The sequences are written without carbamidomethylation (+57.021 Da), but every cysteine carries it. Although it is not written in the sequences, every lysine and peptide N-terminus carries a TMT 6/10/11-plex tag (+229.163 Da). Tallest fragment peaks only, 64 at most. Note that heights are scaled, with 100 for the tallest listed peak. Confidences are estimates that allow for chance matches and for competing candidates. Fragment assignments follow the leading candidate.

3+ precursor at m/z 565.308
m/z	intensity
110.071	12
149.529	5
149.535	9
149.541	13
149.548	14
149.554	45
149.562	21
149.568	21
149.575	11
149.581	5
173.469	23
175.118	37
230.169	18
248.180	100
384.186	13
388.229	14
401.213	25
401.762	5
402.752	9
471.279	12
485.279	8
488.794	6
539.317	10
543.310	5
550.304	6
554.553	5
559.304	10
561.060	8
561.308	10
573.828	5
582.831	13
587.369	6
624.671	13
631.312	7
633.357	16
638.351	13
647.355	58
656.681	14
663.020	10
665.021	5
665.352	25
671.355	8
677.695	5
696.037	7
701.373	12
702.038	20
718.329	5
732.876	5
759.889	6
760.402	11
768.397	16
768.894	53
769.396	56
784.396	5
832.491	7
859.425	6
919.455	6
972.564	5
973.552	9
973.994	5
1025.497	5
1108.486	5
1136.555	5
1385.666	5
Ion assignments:
* 175.12 = y1
* 230.17 = whole tag
* 384.19 = y3-NH3
* 401.21 = y3
* 401.76 = b4^2+
* 488.79 = b6^2+
* 539.32 = b7^2+
* 559.30 = p-H2O^3+
* 573.83 = b8-H2O^2+
* 582.83 = b8^2+
* 638.35 = b9-H2O^2+
* 647.36 = b9^2+
* 718.33 = y6
* 760.40 = b11^2+
Ranked matches:
1) KSGASSTSEPER [very strong, 99%]
Formula: C64[13C]8H122N18[15N]2O26
Matched intensity: 25%
Precursor neutral mass: 1692.902 Da
Order not fixed by the main ion series: K1-A4, P10-E11

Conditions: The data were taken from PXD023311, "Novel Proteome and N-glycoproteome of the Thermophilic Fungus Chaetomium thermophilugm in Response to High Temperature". The sample was prepared from Thermochaetoides thermophila. Sample conditions: strain: CGMCC 3.17990; material: mycelium; medium: CCM medium; time: 3 days growth; temperature: 30, 50 and 55 °C mixed in one TMT set; fraction: 14. Digested with trypsin. Instrument = Q Exactive Plus; fragmentation = HCD.